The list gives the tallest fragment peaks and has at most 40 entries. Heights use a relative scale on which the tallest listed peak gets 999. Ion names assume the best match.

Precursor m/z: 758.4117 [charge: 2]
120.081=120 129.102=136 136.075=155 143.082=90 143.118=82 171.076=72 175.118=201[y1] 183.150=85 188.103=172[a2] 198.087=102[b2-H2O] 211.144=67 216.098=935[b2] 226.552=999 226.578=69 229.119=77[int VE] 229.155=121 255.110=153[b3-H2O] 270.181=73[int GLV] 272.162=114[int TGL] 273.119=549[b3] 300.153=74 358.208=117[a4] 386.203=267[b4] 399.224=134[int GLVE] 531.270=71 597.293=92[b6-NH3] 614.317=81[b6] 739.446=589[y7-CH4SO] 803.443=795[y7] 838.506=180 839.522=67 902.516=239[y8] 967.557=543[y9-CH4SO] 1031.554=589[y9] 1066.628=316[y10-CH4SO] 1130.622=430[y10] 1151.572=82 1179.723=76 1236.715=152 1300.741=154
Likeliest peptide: NTGLVEVPM(ox)GITLR, 99%
Precursor error: -2.5 ppm; Explained intensity: 70%; Backbone bonds with an ion: 7 of 13; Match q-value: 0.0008; From protein: NADH-quinone oxidoreductase subunit NuoF (CBS1_03035, A0ABX5QRD5)

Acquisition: Sampled organism(s): Fervidobacterium changbaicum. Experimental condition: strain: CBS-1; genome: CP026721. For digestion, trypsin was used. MS used: Orbitrap Exploris 480.